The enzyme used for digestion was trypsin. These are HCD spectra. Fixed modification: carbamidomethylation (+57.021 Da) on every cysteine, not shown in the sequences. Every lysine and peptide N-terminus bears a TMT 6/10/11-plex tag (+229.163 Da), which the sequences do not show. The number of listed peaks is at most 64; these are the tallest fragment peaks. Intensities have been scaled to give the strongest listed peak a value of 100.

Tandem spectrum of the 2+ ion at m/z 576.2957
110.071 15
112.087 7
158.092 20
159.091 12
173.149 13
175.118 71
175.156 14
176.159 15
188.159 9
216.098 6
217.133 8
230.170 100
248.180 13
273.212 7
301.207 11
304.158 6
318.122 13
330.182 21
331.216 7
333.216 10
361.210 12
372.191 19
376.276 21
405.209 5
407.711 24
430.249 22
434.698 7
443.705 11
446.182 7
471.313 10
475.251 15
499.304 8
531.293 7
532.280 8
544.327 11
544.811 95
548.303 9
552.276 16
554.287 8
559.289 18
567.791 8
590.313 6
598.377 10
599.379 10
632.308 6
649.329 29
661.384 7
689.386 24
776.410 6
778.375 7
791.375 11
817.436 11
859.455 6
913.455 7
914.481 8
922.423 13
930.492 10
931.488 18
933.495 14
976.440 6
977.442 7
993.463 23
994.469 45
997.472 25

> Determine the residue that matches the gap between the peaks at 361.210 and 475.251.
The observed gap, 114.041, agrees with the residue mass of asparagine (N), 114.043.

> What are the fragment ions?
y1 +R 175.118; y6 791.375; b1 +M 361.210; b2 +N 475.251; b4 +TI 689.386; b5 +Q 817.436; y1-NH3 158.092; y2-NH3 318.122; y3-NH3 446.182; a1 333.216; a3 548.303; a4 661.384; prec-NH3++ 567.791; imm(R-NH3) 112.087; tag ion 230.170

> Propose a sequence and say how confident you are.
* MNTIQCR 95%

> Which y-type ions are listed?
y1 and y6.